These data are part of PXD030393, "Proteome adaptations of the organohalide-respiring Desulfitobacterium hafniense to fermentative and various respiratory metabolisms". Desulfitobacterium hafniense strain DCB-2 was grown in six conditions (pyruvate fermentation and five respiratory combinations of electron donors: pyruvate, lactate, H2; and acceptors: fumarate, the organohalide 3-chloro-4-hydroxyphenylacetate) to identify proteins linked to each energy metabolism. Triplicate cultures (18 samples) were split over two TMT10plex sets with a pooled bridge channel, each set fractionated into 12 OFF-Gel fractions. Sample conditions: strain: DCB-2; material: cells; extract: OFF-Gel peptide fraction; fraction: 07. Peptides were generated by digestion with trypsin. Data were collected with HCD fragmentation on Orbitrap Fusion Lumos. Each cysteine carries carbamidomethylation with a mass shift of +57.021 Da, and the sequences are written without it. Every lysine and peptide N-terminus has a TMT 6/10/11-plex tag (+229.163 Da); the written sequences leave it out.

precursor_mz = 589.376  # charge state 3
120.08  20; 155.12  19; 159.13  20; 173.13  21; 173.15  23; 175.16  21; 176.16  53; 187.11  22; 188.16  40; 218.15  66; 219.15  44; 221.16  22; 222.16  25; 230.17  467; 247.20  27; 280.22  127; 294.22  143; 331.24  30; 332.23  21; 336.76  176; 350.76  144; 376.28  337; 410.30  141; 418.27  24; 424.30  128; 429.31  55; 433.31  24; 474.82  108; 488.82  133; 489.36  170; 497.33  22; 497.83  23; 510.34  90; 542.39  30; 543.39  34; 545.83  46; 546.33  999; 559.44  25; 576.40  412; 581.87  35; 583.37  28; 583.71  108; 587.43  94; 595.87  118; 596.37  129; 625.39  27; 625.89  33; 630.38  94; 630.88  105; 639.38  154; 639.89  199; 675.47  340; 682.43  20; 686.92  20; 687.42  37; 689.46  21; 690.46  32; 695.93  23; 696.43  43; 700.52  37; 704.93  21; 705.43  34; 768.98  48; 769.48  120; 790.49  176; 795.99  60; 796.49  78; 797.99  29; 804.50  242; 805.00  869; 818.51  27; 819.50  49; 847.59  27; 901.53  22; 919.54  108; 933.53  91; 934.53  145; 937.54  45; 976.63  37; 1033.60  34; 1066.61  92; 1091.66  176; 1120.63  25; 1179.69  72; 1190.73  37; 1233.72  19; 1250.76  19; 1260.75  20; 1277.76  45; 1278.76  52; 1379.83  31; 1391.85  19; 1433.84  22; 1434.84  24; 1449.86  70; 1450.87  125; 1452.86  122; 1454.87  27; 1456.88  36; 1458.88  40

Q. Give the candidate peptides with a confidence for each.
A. KLFEDVSLK
Est. probability: 0.99
Alternatives: none found

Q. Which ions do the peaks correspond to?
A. 376.28 (y1), 489.36 (y2), 576.40 (y3), 675.47 (y4), 790.49 (y5), 919.54 (y6), 1066.61 (y7), 1179.69 (y8), 587.43 (b1), 294.22 (b1^2), 700.52 (b2), 350.76 (b2^2), 847.59 (b3), 424.30 (b3^2), 976.63 (b4), 488.82 (b4^2), 1091.66 (b5), 546.33 (b5^2), 1190.73 (b6), 595.87 (b6^2), 1277.76 (b7), 639.38 (b7^2), 695.93 (b8^2), 901.53 (y6-H2O), 630.38 (b7-H2O^2), 686.92 (b8-H2O^2), 559.44 (a1), 583.37 (p-H2O^3), 187.11 (internal-VS), 120.08 (immonium F), 230.17 (whole tag), 596.37 (b6^2+i), 630.88 (b7-H2O^2+i), 639.89 (b7^2+i), 1278.76 (b7+i)

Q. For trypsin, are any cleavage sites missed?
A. missed=1; after K1.

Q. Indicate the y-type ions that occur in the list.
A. y1, y2, y3, y4, y5, y6, y7 and y8.

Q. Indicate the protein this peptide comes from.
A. ABC transporter related (Dhaf_1560, B8FP85), residues 39 to 47.

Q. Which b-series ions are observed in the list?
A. b1, b2, b3, b4, b5, b6, b7 and b8.